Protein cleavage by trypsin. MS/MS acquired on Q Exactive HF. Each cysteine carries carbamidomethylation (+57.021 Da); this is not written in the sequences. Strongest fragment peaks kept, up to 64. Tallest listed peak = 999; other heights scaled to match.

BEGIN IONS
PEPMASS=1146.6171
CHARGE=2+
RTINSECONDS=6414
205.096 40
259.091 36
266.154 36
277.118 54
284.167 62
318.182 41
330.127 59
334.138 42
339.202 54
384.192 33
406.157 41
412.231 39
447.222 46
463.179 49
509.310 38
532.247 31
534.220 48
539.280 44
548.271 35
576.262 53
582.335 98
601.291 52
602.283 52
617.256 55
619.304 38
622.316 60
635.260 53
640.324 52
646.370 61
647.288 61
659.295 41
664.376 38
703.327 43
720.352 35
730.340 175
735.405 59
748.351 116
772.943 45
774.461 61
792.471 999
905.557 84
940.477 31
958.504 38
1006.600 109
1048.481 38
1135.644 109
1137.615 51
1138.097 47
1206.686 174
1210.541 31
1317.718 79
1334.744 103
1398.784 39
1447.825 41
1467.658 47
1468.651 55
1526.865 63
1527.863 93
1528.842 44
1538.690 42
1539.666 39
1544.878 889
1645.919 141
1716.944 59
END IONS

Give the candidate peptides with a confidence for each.
LGFEEATPIQAETIPLGLQHK
Chance of being right: 99%

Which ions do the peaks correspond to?
205.096 (internal GF), 259.091 (internal EE), 277.118 (internal FE), 284.167 (y(2)), 318.182 (b(3)), 330.127 (internal EEA), 334.138 (internal GFE), 339.202 (internal PIQ), 406.157 (internal FEE), 412.231 (y(3)), 447.222 (b(4)), 463.179 (internal GFEE), 509.310 (internal PLGLQ), 539.280 (internal PIQAE), 548.271 (a(5)), 576.262 (b(5)), 582.335 (y(5)), 646.370 (internal PLGLQH), 720.352 (a(7)), 730.340 (b(7)-H2O), 748.351 (b(7)), 772.943 (y(14)++), 792.471 (y(7)), 905.557 (y(8)), 940.477 (b(9)-H2O), 1006.600 (y(9)), 1135.644 (y(10)), 1137.615 (precursor-H2O++), 1138.097 (precursor-NH3++), 1206.686 (y(11)), 1317.718 (y(12)-NH3), 1334.744 (y(12)), 1447.825 (y(13)), 1526.865 (y(14)-H2O), 1527.863 (y(14)-NH3), 1544.878 (y(14)), 1645.919 (y(15)), 1716.944 (y(16))